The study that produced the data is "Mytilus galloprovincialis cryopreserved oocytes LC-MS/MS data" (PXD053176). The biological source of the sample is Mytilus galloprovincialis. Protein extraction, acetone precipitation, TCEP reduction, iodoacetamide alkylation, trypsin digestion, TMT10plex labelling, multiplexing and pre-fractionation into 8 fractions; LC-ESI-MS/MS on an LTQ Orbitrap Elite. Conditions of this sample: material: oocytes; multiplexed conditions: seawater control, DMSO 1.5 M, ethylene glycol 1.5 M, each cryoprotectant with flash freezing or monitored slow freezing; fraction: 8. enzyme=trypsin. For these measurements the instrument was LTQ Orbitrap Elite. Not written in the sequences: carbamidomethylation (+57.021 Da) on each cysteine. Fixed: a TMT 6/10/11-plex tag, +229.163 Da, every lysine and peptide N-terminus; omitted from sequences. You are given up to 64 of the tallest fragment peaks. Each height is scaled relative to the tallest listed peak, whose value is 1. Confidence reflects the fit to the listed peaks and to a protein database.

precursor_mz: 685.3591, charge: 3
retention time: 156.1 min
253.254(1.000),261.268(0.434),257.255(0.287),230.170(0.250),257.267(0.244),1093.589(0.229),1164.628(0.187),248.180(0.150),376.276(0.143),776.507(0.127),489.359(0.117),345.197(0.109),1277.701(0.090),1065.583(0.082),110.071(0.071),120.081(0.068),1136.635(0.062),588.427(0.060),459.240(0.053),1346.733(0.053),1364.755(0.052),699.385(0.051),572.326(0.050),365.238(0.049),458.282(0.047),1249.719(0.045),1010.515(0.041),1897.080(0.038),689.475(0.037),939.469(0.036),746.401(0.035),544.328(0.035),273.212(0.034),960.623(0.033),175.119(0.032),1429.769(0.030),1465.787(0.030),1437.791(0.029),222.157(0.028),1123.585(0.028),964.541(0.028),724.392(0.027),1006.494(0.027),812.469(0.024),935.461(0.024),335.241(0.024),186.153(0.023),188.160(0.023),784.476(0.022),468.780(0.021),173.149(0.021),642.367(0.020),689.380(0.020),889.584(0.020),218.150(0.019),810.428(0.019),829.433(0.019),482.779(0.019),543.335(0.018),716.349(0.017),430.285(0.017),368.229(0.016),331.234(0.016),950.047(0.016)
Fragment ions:
- y1 +R, 175.119
- b5, 689.380
- b6 +G, 746.401
- b9 +VFT, 1093.589
- a1, 273.212
- imm. F, 120.081
- intact tag, 230.170
Best candidate: AGMLSGVFTTAIM(+15.99)APGER
Confidence in the match: possible
Lower-ranked matches: n/a